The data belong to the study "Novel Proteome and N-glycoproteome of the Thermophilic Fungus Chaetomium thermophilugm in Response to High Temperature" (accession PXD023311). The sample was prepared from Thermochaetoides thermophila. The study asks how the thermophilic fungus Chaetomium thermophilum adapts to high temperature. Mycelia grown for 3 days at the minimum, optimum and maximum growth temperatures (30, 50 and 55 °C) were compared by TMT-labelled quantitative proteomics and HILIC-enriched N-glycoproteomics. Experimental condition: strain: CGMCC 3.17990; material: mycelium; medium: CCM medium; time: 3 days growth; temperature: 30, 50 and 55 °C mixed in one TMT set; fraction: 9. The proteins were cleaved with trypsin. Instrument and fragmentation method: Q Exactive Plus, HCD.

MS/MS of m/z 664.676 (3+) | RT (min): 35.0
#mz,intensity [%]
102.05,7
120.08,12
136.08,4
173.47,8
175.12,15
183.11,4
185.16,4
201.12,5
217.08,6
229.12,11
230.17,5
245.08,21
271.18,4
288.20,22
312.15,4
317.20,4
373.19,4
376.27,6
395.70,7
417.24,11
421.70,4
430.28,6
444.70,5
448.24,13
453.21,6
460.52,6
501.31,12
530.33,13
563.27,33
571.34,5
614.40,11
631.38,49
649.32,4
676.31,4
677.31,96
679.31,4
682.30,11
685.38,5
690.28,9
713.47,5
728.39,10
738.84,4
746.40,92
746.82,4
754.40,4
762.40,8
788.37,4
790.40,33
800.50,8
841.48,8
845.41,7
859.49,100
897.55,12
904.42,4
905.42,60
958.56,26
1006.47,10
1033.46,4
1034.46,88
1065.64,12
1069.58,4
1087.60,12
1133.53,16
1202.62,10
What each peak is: 859.49: y7; 677.31: b4; 746.40: y6; 1034.46: b7; 905.42: b6; 631.38: y5; 563.27: b3; 790.40: b5; 958.56: y8; 288.20: y2; 245.08: internal DE; 1133.53: b8; 175.12: y1; 448.24: b2; 530.33: y4; 1087.60: y9; 417.24: y3; 229.12: internal LD; 1202.62: y10; 1006.47: a7; 728.39: y6-H2O; 841.48: y7-H2O; 762.40: a5; 102.05: E immonium; 217.08: internal DT; 201.12: internal LD-CO; 230.17: whole tag; 271.18: y2-NH3; 317.20: b1; 1069.58: y9-H2O; 649.32: a4
Rank 1: (tmt)-SMDNLDEVLDTLELR, confident
Intensity explained: 79%
Backbone bonds with an ion: 14 of 14
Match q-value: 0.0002
Source protein: Translation initiation factor RLI1 (RLI1, G0SEV9)
Position in protein: 196-210
Precursor neutral mass: 1991.006 Da
Order not shown by the fragments: none